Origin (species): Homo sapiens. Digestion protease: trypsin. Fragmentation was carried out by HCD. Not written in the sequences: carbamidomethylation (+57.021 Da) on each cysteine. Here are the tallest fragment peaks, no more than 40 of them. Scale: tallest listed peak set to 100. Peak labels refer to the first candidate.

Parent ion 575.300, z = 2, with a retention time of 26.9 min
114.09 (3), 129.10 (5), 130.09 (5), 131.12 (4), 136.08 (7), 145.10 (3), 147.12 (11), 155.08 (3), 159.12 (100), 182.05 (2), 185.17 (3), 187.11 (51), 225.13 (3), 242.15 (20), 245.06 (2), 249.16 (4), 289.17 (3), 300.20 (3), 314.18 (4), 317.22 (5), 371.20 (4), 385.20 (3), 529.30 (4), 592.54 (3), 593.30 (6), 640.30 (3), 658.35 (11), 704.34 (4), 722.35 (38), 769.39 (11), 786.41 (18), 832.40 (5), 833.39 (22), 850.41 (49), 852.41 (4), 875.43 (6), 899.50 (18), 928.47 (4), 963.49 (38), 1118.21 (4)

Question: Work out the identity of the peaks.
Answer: y1+ +K at 147.12; y3+ +GL at 317.22; y5+ +M[Oxidation]E at 593.30; y6+ +E at 722.35; y7+ +Q at 850.41; y8+ +I at 963.49; b2+ +SV at 187.11; b3+ +I at 300.20; b6+ +QEM[Oxidation] at 704.34; b7+ +E at 833.39; y1-H2O+ at 129.10; y1-NH3+ at 130.09; y5-CH4SO+ at 529.30; y6-CH4SO+ at 658.35; y7-CH4SO+ at 786.41; y7-H2O+ at 832.40; y8-CH4SO+ at 899.50; a2+ at 159.12; int. IQ at 242.15; int. IQE at 371.20

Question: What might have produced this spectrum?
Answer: SVIQEM[Oxidation]EGLK
Reliability: very high
Alternative assignments: none in contention